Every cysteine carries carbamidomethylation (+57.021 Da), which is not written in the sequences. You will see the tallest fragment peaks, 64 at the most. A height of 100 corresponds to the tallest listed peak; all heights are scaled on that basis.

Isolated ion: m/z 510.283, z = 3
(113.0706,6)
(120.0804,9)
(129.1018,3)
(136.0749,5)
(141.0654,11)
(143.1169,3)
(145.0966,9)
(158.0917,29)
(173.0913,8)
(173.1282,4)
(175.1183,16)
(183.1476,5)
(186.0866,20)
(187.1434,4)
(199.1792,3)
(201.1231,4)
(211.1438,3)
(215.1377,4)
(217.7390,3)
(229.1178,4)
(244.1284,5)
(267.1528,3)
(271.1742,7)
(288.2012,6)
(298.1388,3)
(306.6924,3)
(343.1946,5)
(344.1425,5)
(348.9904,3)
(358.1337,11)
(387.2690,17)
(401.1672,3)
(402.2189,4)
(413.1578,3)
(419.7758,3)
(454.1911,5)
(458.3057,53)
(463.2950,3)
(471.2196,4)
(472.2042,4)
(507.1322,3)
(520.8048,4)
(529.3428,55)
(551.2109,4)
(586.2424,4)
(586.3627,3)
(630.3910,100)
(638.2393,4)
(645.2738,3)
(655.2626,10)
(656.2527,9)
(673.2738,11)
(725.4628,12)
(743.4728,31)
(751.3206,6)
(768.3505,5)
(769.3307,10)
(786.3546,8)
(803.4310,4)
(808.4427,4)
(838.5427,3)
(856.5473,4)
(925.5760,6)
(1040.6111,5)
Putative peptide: NAGDIDSLLTAAVIR
Probability: 99%
Modifications: none | Monoisotopic mass: 1527.8257 Da | Intensity explained: 83% | Bonds covered: 12 of 14 | Protein: Rhodanese domain-containing protein (AXG93_4295s1340, A0A176WAV0) | Organism: Marchantia polymorpha | Observed mass: 1527.827 Da
Fragment annotation: 145.0966 [internal TA-CO], 158.0917 [a2], 173.0913 [internal TA], 173.1282 [internal SL-CO], 175.1183 [y1], 186.0866 [b2], 187.1434 [internal LT-CO], 201.1231 [internal SL], 215.1377 [internal LT], 229.1178 [internal DI], 244.1284 [internal TAA], 271.1742 [y2-NH3], 288.2012 [y2], 306.6924 [y6-H2O²⁺], 343.1946 [internal TAAV], 344.1425 [internal DID], 358.1337 [b4], 387.2690 [y3], 401.1672 [internal GDID], 419.7758 [y8-H2O²⁺], 454.1911 [b5-NH3], 458.3057 [y4], 463.2950 [y9-H2O²⁺], 471.2196 [b5], 520.8048 [y10-H2O²⁺], 529.3428 [y5], 586.2424 [b6], 630.3910 [y6], 655.2626 [b7-H2O], 656.2527 [b7-NH3], 673.2738 [b7], 725.4628 [y7-H2O], 743.4728 [y7], 768.3505 [b8-H2O], 769.3307 [b8-NH3], 786.3546 [b8], 838.5427 [y8-H2O], 925.5760 [y9-H2O], 1040.6111 [y10-H2O]

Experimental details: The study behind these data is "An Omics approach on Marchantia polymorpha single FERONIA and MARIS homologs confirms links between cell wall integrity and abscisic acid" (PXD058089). The sample is from Marchantia polymorpha. The sample: run type: fraction series; material: thallus with rhizoids; pooled conditions: Tak-1, Tak-2, Mpfer-1, Mpmri-1; extract: strong cation exchange fractionation; fraction: SCX fraction 6. Digestion enzyme: trypsin. Spectra were recorded on Q Exactive Plus using HCD fragmentation.